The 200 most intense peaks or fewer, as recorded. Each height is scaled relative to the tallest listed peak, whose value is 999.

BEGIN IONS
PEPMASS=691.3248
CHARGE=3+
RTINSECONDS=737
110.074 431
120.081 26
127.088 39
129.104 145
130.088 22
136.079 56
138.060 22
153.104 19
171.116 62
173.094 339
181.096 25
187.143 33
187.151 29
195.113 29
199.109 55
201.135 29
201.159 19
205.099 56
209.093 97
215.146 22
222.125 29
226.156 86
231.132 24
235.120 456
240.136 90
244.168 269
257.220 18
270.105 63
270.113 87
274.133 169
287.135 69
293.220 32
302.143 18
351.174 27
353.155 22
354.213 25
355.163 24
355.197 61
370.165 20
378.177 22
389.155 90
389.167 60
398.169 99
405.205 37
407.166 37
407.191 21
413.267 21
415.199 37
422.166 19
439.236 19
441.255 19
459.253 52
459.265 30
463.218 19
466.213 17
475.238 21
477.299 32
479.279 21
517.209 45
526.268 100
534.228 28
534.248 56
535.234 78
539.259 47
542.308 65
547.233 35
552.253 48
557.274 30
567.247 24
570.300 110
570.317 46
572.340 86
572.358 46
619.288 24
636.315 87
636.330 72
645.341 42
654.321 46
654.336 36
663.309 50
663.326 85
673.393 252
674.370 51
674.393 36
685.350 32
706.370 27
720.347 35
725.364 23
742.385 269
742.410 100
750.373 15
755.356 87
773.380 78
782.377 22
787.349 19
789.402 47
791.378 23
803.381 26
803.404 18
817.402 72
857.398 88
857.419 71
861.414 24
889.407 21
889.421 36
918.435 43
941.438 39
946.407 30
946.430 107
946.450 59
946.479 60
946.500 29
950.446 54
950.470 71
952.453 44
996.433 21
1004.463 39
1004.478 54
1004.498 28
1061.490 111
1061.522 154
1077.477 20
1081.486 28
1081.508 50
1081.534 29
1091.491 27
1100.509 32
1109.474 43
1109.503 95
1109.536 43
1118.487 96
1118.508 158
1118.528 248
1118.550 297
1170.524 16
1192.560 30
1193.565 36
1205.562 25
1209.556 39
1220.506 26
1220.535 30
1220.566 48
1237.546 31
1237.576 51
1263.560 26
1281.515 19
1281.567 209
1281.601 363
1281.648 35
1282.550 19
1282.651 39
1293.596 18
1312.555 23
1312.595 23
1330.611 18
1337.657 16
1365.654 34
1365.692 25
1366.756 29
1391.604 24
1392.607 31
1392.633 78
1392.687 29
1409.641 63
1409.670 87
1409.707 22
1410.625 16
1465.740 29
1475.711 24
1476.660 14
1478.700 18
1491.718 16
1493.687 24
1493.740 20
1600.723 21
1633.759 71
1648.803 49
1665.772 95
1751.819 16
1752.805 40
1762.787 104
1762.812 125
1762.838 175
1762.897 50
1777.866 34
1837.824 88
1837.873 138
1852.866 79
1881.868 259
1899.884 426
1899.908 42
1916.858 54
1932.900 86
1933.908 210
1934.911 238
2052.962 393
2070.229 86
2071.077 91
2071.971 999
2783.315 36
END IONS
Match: HPGDQKQYGGFDNRGLEPG
Chance of being right: 99%
Molecular formula: C89H130N28O30 | Theoretical neutral mass: 2070.9508 Da | Matched intensity: 40% | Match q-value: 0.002 | Protein: Receptor-type tyrosine-protein phosphatase S (PTPRS, Q13332) | Observed mass: 2070.953 Da | Stretches of unproven order: H1-P2, G3-D4, N13-R14, G15-E17, P18-G19
Labelled peaks: y2 +PG at 173.094, y7 at 742.385, y8 +D at 857.419, y9 +F at 1004.478, y10 +G at 1061.490, y11 +G at 1118.528, y12 +Y at 1281.601, y13 +Q at 1409.641, y15 +QK at 1665.772, y17 +GD at 1837.824, b2 +HP at 235.120, b4 +GD at 407.166, b5 +Q at 535.234, b6 +K at 663.326, b7 +Q at 791.378, b12 at 1330.611, b14 +NR at 1600.723, b17 +GLE at 1899.884, b17++ at 950.446, y7-NH3 at 725.364, y11-H2O at 1100.509, y12-H2O at 1263.560, y13-NH3 at 1392.633, y15-NH3 at 1648.803, y16-H2O at 1762.812, y18-H2O at 1916.858, b3-H2O at 274.133, b4-H2O at 389.155, b5-H2O at 517.209, b7-H2O at 773.380, b12-H2O at 1312.595, b16-H2O at 1752.805, b17-H2O at 1881.868, b17-H2O++ at 941.438, precursor at 2071.971, PGDQ internal at 398.169, PGDQK internal at 526.268, PGDQKQ internal at 654.321, imm H at 110.074, imm F at 120.081, imm Y at 136.079

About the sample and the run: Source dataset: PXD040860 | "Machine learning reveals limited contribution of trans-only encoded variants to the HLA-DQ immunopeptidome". Source species: Homo sapiens. The sample: run type: fraction series; strain: IHW09100; material: HLA-homozygous B lymphoblastoid cells; medium: RPMI with 15% fetal bovine serum and sodium pyruvate; extract: HLA-DQ-bound peptides (SPVL3 antibody affinity eluate); fraction: RP-HPLC fraction 18. The peptides were analyzed without enzymatic digestion. The mass spectrometer used for acquisition was TripleTOF 5600.